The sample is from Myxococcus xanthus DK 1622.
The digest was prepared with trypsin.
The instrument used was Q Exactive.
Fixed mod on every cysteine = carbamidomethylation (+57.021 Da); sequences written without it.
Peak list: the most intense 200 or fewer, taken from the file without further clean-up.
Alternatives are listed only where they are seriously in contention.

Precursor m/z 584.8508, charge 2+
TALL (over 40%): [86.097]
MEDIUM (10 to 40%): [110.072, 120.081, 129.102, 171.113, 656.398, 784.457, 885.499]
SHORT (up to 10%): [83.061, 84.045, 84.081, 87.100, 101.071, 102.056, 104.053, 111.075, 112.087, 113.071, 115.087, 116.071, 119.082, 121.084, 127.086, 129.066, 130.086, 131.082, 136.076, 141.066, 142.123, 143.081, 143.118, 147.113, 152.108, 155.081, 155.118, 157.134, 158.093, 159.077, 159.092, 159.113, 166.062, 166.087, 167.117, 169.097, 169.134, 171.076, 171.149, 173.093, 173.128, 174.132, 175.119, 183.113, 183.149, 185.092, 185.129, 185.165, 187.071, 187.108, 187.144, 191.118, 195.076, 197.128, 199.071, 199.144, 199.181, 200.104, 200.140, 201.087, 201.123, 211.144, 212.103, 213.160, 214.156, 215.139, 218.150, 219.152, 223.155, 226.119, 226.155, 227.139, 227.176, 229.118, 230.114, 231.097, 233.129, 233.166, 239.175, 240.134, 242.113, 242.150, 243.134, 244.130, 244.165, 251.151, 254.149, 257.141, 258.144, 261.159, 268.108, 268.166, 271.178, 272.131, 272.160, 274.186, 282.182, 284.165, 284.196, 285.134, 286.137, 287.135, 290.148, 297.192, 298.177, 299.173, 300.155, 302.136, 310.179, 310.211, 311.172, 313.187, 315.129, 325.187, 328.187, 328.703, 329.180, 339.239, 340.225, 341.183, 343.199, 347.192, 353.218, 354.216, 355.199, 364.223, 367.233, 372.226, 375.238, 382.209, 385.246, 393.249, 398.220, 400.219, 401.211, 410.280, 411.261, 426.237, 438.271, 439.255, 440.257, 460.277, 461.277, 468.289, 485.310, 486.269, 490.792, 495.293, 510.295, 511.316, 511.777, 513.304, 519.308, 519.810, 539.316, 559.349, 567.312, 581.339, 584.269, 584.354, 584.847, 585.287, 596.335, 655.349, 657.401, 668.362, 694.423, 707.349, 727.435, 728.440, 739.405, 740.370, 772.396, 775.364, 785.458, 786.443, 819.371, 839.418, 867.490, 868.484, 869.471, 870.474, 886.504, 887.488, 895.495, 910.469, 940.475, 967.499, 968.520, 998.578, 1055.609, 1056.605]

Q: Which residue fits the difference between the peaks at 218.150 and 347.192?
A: With a residue mass of 129.043, glutamate (E) matches the gap of 129.042.

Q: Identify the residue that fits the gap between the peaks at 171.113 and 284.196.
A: The match is leucine or isoleucine (L/I): gap 113.083, residue mass 113.084.

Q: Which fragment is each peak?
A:
- y1+ +K, 147.113
- y2+ +A, 218.150
- y3+ +E, 347.192
- y4+ +I, 460.277
- y5+ +V, 559.349
- y6+ +P, 656.398
- y6++, 328.703
- y7+ +A, 727.435
- y7++, 364.223
- y8+ +G, 784.457
- y9+ +T, 885.499
- y11+ +GL, 1055.609
- b2+ +LG, 171.113
- b3+ +L, 284.196
- b4+ +T, 385.246
- b6+ +GA, 513.304
- y1-H2O+, 129.102
- y1-NH3+, 130.086
- y2-H2O+, 200.140
- y2-NH3+, 201.123
- y3-H2O+, 329.180
- y9-H2O+, 867.490
- y10-H2O++, 490.792
- y11-H2O++, 519.308
- b4-H2O+, 367.233
- b6-H2O+, 495.293
- a2+, 143.118
- a6+, 485.310
- p++, 584.847
- int(GA-CO), 101.071
- int(GA), 129.066
- int(TG-CO), 131.082
- int(TG-H2O), 141.066
- int(TG), 159.077
- int(AP), 169.097
- int(PV-CO), 169.134
- int(EA-CO), 173.093
- int(VI-CO), 185.165
- int(LT-CO), 187.144
- int(PV), 197.128
- int(EA), 201.087
- int(TGA-H2O), 212.103
- int(VI), 213.160
- int(LT), 215.139
- int(GAP), 226.119
- int(TGA), 230.114
- int(IE), 243.134
- int(GLT-H2O), 254.149
- int(APV), 268.166
- int(GLT), 272.160
- int(PVI), 310.211
- int(GAPV), 325.187
- int(LTGA), 343.199
- int(PVIE), 439.255
- int(PVIEA), 510.295
- immonium E-H2O, 84.045
- immonium K-NH3, 84.081
- immonium L/I, 86.097
- immonium E, 102.056
- immonium L/I iso1, 87.100
- y2+ iso1, 219.152
- int(PVIE) iso1, 440.257
- y4+ iso1, 461.277
- y11-H2O++ iso1, 519.810
- y6+ iso1, 657.401
- y7+ iso1, 728.440
- y8+ iso1, 785.458
- y9+ iso1, 886.504
- y11+ iso1, 1056.605

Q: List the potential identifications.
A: LGLTGAPVIEAK
Estimated probability: 99%